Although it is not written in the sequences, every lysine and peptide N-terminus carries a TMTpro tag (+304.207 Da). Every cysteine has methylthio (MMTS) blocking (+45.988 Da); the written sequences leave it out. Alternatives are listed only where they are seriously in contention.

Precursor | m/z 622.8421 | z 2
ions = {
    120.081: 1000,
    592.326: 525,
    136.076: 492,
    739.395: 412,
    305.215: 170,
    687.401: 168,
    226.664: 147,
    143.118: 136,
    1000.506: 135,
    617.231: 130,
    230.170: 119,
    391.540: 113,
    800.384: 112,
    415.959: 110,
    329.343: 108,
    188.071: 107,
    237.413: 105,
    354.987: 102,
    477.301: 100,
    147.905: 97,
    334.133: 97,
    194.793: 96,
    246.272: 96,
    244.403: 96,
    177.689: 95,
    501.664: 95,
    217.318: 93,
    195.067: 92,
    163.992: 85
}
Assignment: ATDFFGGIL (confidence 95%)
Molecular formula: C53[13C]7H90N10[15N]2O16 | Monoisotopic mass: 1243.6773 Da | Source protein: Protein transport protein Sec24D (SEC24D, O94855) | Residues: 701-709 | Precursor neutral mass: 1243.670 Da | Termini: one end was not made by the enzyme
Annotated peaks: b2 477.301, b3 592.326, b4 739.395, b7 1000.506, imm F 120.081, whole tag 305.215

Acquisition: Species of origin: Homo sapiens. Conditions of this sample: strain: LNCaP; material: nuclear lysate. Enzyme used for proteolysis: trypsin. Setup: Orbitrap Exploris 480, HCD.